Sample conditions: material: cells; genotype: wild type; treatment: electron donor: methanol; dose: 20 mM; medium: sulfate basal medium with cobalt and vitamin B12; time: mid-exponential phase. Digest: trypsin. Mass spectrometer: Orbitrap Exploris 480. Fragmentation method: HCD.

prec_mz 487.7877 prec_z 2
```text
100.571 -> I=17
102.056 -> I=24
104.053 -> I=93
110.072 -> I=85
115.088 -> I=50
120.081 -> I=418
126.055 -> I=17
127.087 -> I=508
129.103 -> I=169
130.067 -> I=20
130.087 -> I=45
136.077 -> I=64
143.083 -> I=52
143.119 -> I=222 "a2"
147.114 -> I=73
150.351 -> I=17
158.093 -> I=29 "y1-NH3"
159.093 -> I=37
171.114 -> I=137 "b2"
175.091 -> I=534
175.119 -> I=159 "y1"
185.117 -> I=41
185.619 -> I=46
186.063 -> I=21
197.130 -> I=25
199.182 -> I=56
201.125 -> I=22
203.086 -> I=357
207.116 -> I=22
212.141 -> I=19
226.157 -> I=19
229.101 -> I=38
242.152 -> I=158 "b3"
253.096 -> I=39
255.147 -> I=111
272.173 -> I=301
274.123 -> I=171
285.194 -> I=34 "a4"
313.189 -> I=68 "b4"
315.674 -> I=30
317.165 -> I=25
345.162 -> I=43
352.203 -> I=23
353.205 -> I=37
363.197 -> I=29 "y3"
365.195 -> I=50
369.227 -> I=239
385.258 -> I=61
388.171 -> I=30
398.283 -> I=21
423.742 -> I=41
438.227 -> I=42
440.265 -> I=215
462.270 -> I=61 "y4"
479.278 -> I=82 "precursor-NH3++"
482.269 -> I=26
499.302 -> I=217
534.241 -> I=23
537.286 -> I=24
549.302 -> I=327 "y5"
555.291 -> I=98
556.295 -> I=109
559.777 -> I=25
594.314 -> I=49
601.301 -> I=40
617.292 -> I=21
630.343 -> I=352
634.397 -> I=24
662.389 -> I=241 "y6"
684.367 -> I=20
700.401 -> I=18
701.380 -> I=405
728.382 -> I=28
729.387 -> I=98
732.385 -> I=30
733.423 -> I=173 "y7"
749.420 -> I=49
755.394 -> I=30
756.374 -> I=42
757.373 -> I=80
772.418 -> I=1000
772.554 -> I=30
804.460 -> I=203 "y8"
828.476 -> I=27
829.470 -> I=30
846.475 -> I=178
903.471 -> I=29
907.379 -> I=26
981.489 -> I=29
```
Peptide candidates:
  GLAALSVTSR 0.99
Explained intensity: 20%; Protein: Carboxymuconolactone decarboxylase (C3Y92_14155, A0A4V0YR23); Observed mass: 973.561 Da; Order taken from the database: G1-L2, T8-S9
Probably mixed in: AMAAMNLPR, charge 2, m/z 487.75; its peaks: 203.086 -> b2, 272.173 -> y2, 274.123 -> b3, 345.162 -> b4, 385.258 -> y3, 499.302 -> y4, 630.343 -> y5, 701.380 -> y6, 772.418 -> y7